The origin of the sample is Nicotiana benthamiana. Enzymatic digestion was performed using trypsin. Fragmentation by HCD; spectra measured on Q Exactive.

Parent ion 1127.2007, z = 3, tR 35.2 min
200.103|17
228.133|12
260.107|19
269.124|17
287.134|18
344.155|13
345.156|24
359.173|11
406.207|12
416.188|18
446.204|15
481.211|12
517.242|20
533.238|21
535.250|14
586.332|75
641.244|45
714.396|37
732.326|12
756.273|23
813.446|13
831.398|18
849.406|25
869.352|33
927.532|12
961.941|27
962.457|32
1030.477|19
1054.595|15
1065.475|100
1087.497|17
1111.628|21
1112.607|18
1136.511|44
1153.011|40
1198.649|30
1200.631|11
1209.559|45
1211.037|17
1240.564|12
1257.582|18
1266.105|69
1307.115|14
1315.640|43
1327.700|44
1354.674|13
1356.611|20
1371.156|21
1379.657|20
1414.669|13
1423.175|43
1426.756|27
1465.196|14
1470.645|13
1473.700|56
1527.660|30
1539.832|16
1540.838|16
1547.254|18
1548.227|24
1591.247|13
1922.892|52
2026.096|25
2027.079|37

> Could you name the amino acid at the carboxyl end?
That is histidine (H).

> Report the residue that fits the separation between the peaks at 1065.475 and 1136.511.
For a gap of 71.036, the match is alanine (A), with residue mass 71.037.

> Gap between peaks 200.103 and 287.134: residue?
The residue matching the gap of 87.031 is serine (S), residue mass 87.032.

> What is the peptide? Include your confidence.
GAASFTSQVIIMNHPGQIGNGYAPVLDC(cam)HTSH
Estimated confidence: very high

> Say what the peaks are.
200.103 [b3], 228.133 [internal QV], 269.124 [b4-18], 287.134 [b4], 344.155 [y3], 359.173 [internal IMN], 416.188 [b5-18], 481.211 [y4], 517.242 [b6-18], 533.238 [y9^2], 535.250 [b6], 641.244 [y5], 732.326 [b8-18], 756.273 [y6], 831.398 [b9-18], 849.406 [b9], 869.352 [y7], 961.941 [y18^2], 1030.477 [y19^2], 1065.475 [y9], 1087.497 [y20^2], 1136.511 [y10], 1153.011 [y21^2], 1209.559 [y22^2], 1257.582 [y23-17^2], 1266.105 [y23^2], 1307.115 [y24-17^2], 1315.640 [y24^2], 1356.611 [y12], 1371.156 [y25-17^2], 1379.657 [y25^2], 1414.669 [y26-17^2], 1423.175 [y26^2], 1465.196 [y27-17^2], 1470.645 [y13], 1473.700 [y27^2], 1527.660 [y14], 1547.254 [y28^2], 1922.892 [y18]

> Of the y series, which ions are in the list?
y3, y4, y5, y6, y7, y9, y10, y12, y13, y14, y18, y19, y20, y21, y22, y23, y24, y25, y26, y27 and y28.

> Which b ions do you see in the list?
b3, b4, b6 and b9.